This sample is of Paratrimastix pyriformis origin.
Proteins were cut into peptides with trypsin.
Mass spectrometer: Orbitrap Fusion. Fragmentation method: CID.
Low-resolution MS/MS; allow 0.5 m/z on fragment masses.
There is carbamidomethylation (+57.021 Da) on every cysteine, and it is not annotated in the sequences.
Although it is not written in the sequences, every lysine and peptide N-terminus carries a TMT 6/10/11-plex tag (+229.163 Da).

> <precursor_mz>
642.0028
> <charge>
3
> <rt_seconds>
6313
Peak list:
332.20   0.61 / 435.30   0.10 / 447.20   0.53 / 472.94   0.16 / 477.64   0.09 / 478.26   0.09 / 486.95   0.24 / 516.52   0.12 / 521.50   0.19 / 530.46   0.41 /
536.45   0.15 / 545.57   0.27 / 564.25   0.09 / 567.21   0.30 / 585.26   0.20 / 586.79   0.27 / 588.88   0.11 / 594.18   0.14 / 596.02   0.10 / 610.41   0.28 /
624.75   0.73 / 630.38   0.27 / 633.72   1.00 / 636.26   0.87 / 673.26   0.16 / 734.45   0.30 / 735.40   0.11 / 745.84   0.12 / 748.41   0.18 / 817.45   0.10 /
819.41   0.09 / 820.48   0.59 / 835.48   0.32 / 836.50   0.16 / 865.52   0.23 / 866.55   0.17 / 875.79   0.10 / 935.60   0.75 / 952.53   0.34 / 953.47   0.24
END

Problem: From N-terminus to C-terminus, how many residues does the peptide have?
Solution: Residue count: 16.

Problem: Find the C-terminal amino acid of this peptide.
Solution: R, that is, arginine.

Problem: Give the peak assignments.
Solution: y3 435.30 | y11+++ 447.20 | b8++ 486.95 | b9-H2O++ 521.50 | b9++ 530.46 | y9-H2O++ 536.45 | y9++ 545.57 | y4 564.25 | b5 585.26 | b10-H2O++ 586.79 | y10++ 588.88 | b10++ 596.02 | b11++ 624.75 | precursor-H2O+++ 636.26 | y6 734.45 | y6 isotope 735.40 | b6 748.41 | b7-H2O 817.45 | b7 835.48 | b7 isotope 836.50 | y7 865.52 | b15++ 875.79 | y8 952.53 | y8 isotope 953.47

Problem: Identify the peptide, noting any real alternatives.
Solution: GGLGAYSHSMGLEFIR (99%)

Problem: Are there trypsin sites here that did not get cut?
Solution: No.

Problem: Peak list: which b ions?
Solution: b5, b6, b7, b8, b9, b10, b11 and b15.